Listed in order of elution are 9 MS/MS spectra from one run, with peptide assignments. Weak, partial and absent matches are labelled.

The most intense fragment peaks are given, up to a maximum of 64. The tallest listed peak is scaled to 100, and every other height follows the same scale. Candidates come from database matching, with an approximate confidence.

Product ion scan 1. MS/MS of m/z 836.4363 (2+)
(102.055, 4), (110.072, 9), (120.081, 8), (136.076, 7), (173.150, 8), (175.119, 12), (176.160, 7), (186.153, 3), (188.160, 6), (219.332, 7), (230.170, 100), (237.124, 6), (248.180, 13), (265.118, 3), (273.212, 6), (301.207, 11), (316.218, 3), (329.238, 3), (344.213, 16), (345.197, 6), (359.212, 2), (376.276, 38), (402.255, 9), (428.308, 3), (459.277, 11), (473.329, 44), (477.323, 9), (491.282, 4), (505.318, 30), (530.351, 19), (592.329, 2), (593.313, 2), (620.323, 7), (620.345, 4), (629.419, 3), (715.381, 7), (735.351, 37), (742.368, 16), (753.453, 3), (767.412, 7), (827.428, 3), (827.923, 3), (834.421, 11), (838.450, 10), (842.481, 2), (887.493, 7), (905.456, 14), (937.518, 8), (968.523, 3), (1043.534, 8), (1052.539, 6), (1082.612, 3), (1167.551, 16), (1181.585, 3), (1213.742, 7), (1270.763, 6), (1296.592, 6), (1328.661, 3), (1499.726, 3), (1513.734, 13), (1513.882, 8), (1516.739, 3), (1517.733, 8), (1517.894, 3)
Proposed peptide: (tmt)-NFEDVAFDEK(tmt)
Confidence: 0.99
Other candidates: none found
Cleavages seen: 9 of 9 | Protein: Protein disulfide-isomerase (P4HB, P07237) | Residues: 376-385 | Order not shown by the fragments: none
Annotated peaks: 102.055 = imm. E, 120.081 = imm. F, 230.170 = tag ion, 316.218 = a1, 344.213 = b1, 376.276 = y1, 491.282 = b2, 505.318 = y2, 592.329 = a3, 620.323 = b3, 620.345 = y3, 735.351 = b4, 767.412 = y4, 827.428 = precursor-H2O++, 827.923 = precursor-NH3++, 834.421 = b5, 838.450 = y5, 905.456 = b6, 937.518 = y6, 1167.551 = b8, 1181.585 = y8, 1296.592 = b9, 1328.661 = y9

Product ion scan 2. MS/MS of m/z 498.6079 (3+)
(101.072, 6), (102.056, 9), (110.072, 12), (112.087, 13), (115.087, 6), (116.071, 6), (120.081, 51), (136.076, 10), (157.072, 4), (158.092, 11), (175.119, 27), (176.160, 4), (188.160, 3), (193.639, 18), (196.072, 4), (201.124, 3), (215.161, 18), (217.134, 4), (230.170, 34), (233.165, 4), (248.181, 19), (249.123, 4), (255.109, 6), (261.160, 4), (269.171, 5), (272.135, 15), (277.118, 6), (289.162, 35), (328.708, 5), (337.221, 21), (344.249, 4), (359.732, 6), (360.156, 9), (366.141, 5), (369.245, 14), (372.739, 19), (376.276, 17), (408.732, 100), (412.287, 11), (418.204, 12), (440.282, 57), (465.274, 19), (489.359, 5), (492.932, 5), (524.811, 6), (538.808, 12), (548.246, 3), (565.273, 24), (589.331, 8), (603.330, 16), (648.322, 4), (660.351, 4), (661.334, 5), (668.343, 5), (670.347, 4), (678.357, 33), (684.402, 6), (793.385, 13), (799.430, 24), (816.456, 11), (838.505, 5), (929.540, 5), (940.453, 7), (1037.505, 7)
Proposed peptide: (tmt)-RAPFDLFENR
Confidence: 0.99
Other candidates: none found
Cleavages seen: 9 of 9 | Protein: Heat shock protein HSP 90-alpha (HSP90AA1, P07900) | Residues: 346-355 | Order not shown by the fragments: none
Annotated peaks: 102.056 = imm. E, 112.087 = imm. R-NH3, 120.081 = imm. F, 158.092 = y1-NH3, 175.119 = y1, 193.639 = b1++, 230.170 = tag ion, 233.165 = internal-LF-CO, 249.123 = internal-FE-CO, 261.160 = internal-LF, 269.171 = b3-NH3++, 272.135 = y2-NH3, 277.118 = internal-FE, 289.162 = y2, 360.156 = internal-PFD, 408.732 = b5++, 418.204 = y3, 440.282 = b2-NH3, 465.274 = b6++, 492.932 = precursor-NH3+++, 538.808 = b7++, 548.246 = y4-NH3, 565.273 = y4, 603.330 = b8++, 660.351 = b9++, 661.334 = y5-NH3, 678.357 = y5, 684.402 = b4-NH3, 793.385 = y6, 799.430 = b5-NH3, 816.456 = b5, 929.540 = b6, 940.453 = y7, 1037.505 = y8

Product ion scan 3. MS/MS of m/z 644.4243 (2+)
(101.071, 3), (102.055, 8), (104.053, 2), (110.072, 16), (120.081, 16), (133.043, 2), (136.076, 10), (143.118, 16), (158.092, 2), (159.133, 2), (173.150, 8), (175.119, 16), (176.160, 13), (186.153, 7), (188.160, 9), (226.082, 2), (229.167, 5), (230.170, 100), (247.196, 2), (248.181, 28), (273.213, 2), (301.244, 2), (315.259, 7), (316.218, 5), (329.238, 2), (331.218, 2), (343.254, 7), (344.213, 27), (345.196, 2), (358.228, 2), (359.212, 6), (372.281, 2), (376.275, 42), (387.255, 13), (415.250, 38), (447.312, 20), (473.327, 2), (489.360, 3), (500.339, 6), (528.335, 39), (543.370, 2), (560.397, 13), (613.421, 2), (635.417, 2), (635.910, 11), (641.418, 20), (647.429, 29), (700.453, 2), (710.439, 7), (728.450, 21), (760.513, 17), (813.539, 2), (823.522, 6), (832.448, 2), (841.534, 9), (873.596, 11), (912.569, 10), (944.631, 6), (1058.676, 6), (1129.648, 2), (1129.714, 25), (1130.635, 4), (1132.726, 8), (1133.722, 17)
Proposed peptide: (tmt)-NALLSLAK(tmt)
Confidence: 0.99
Other candidates: none found
Cleavages seen: 7 of 7 | Protein: Annexin A1 (ANXA1, P04083) | Residues: 178-185 | Order not shown by the fragments: none
Annotated peaks: 230.170 = tag ion, 316.218 = a1, 344.213 = b1, 376.275 = y1, 387.255 = a2, 415.250 = b2, 447.312 = y2, 500.339 = a3, 528.335 = b3, 543.370 = y3-NH3, 560.397 = y3, 613.421 = a4, 635.417 = precursor-H2O++, 635.910 = precursor-NH3++, 641.418 = b4, 647.429 = y4, 700.453 = a5, 710.439 = b5-H2O, 728.450 = b5, 760.513 = y5, 813.539 = a6, 823.522 = b6-H2O, 841.534 = b6, 873.596 = y6, 912.569 = b7, 944.631 = y7

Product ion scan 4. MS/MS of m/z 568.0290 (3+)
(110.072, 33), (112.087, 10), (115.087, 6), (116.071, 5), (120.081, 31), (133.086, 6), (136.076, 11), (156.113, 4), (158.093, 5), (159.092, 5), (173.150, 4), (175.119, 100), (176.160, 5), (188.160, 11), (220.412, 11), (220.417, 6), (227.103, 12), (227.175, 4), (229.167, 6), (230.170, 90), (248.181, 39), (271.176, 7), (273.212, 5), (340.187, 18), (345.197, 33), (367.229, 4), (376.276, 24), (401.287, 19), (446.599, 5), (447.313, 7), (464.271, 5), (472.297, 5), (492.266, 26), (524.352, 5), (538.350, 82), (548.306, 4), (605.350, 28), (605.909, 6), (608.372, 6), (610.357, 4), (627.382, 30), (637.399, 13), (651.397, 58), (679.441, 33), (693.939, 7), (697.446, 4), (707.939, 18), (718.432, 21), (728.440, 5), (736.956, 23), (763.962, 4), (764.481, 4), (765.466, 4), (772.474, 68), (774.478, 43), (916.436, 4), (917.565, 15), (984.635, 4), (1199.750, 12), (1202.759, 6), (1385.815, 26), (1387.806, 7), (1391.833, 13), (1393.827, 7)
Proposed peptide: (tmt)-DFLLK(tmt)PELLR
Confidence: 0.99
Other candidates: none found
Cleavages seen: 8 of 9 | Order not shown by the fragments: P6-E7
Annotated peaks: 112.087 = imm. R-NH3, 120.081 = imm. F, 158.093 = y1-NH3, 175.119 = y1, 227.103 = internal-PE, 227.175 = internal-LL, 230.170 = tag ion, 271.176 = y2-NH3, 340.187 = internal-PEL, 345.197 = b1, 401.287 = y3, 464.271 = a2, 492.266 = b2, 538.350 = b5++, 605.350 = b3, 605.909 = y8++, 610.357 = y5-NH3, 627.382 = y5, 651.397 = b7++, 679.441 = y9++, 697.446 = internal-LK(tmt)PE, 707.939 = b8++, 718.432 = b4, 764.481 = b9++, 984.635 = y6

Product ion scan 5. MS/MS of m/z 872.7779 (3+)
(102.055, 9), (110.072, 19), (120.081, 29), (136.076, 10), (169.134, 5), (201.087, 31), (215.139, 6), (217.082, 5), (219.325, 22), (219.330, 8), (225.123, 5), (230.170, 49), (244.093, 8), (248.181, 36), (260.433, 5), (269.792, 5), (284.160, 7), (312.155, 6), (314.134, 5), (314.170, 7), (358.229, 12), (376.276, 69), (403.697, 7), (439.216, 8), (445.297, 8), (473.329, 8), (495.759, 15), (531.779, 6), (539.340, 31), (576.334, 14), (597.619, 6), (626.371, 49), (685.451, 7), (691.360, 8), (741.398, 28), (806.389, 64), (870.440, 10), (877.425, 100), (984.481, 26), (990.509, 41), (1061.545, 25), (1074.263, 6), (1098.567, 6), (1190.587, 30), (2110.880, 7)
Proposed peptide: (tmt)-QAFDDAIAELDTLNEDSYK(tmt)
Confidence: 0.99
Other candidates: none found
Cleavages seen: 14 of 18 | Protein: 14-3-3 protein eta (YWHAH, Q04917) | Residues: 199-217 | Order not shown by the fragments: A2-F3, L10-L13
Annotated peaks: 102.055 = imm. E, 120.081 = imm. F, 136.076 = imm. Y, 201.087 = internal-AE, 215.139 = internal-TL, 217.082 = internal-DT, 230.170 = tag ion, 244.093 = internal-NE, 314.170 = internal-IAE, 358.229 = b1, 376.276 = y1, 539.340 = y2, 576.334 = b3, 626.371 = y3, 691.360 = b4, 741.398 = y4, 806.389 = b5, 870.440 = y5, 877.425 = b6, 984.481 = y6, 990.509 = b7, 1061.545 = b8, 1190.587 = b9

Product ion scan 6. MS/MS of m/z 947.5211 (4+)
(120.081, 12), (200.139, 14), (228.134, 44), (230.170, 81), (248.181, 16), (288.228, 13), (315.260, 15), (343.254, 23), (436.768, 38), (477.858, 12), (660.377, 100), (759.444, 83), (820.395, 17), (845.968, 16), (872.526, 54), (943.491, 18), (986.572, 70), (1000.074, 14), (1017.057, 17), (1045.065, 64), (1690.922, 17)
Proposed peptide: (tmt)-TITDVINIGIGGSDLGPLMVTEALK(tmt)PYSSGGPR
Confidence: 0.60
Other candidates: none found
Annotated peaks: 200.139 = internal-IN-CO, 228.134 = internal-IN, 230.170 = tag ion, 660.377 = b4, 759.444 = b5, 820.395 = y8, 845.968 = y14++, 872.526 = b6, 986.572 = b7, 1045.065 = y18++, 1690.922 = y14

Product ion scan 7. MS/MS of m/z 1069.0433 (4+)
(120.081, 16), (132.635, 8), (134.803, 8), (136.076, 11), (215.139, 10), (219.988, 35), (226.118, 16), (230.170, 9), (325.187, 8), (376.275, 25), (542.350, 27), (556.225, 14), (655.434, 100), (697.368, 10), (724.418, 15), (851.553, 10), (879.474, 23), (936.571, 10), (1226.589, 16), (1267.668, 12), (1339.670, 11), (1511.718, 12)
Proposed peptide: (tmt)-QALIPVDEDGLEPQVC(cam)VIELGGTVGDIESMPFIEAFR
Confidence: 0.60
Other candidates: none found
Annotated peaks: 120.081 = imm. F, 226.118 = internal-PQ, 230.170 = tag ion, 325.187 = internal-PQV, 542.350 = b3, 556.225 = internal-PVDED, 655.434 = b4, 697.368 = internal-PQVC(cam)VI, 851.553 = b6, 879.474 = y7, 1226.589 = y10, 1267.668 = b10, 1339.670 = y11, 1511.718 = y13

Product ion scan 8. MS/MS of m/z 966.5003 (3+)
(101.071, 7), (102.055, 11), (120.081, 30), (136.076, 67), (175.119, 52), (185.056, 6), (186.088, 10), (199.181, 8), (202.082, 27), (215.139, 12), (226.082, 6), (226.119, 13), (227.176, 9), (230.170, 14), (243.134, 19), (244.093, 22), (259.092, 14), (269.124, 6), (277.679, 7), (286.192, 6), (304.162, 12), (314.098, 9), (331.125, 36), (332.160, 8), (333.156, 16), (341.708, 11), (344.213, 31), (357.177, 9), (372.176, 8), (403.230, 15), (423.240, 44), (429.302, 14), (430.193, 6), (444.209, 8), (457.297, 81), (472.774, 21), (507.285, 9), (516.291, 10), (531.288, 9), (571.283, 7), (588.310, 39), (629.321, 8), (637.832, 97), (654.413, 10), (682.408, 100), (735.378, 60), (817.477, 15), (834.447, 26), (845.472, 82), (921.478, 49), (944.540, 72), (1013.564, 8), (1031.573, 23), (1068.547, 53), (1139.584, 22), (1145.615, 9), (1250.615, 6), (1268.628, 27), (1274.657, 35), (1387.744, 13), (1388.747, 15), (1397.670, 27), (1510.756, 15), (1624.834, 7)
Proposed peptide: (tmt)-NLPQYVSNELLEEAFSVFGQVER
Confidence: 0.99
Other candidates: none found
Cleavages seen: 21 of 22 | Protein: Non-POU domain-containing octamer-binding protein (NONO, Q15233) | Residues: 154-176 | Order not shown by the fragments: P3-Q4
Annotated peaks: 101.071 = imm. Q, 102.055 = imm. E, 120.081 = imm. F, 136.076 = imm. Y, 175.119 = y1, 186.088 = internal-GQ, 199.181 = internal-LL-CO, 202.082 = internal-SN, 215.139 = internal-EL-CO, 226.082 = internal-NE-H2O, 226.119 = internal-PQ, 227.176 = internal-LL, 230.170 = tag ion, 243.134 = internal-EL, 244.093 = internal-NE, 259.092 = internal-EE, 304.162 = y2, 331.125 = internal-SNE, 333.156 = internal-FGQ, 344.213 = b1, 357.177 = internal-NEL, 372.176 = internal-LEE, 403.230 = y3, 429.302 = a2, 430.193 = internal-VSNE, 444.209 = internal-SNEL, 457.297 = b2, 531.288 = y4, 571.283 = y5-NH3, 588.310 = y5, 654.413 = a4, 682.408 = b4, 735.378 = y6, 817.477 = a5, 834.447 = y7, 845.472 = b5, 921.478 = y8, 944.540 = b6, 1013.564 = b7-H2O, 1031.573 = b7, 1068.547 = y9, 1139.584 = y10, 1145.615 = b8, 1250.615 = y11-H2O, 1268.628 = y11, 1274.657 = b9, 1387.744 = b10, 1388.747 = b10 iso1, 1397.670 = y12, 1510.756 = y13

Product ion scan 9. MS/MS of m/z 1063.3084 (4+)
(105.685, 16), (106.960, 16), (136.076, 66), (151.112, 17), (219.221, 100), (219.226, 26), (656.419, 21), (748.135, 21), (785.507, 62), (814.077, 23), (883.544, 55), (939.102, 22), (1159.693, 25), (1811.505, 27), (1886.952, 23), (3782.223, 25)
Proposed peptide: (tmt)-ALELLNYLAALNDDGDLTELGSMMAEFPLDPQLAK(tmt)
Confidence: 0.60
Other candidates: none found
Annotated peaks: 136.076 = imm. Y, 656.419 = b4, 785.507 = y5, 883.544 = b6, 1159.693 = b8

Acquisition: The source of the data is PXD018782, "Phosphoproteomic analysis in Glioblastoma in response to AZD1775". The sample was sourced from Homo sapiens. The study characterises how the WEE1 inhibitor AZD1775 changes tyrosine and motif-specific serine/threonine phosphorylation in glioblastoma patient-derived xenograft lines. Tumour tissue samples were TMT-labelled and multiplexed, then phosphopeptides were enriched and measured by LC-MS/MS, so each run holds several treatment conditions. Urea lysis, DTT/iodoacetamide, trypsin digestion, C18 desalting, TMT6/TMT10 (or TMT5) labelling; phosphotyrosine immunoprecipitation plus Fe-NTA spin column enrichment (supernatant kept); nanoLC on Agilent 1200 with Q Exactive/HF data-dependent acquisition. The enzyme used for digestion was trypsin. The spectra were recorded with HCD fragmentation.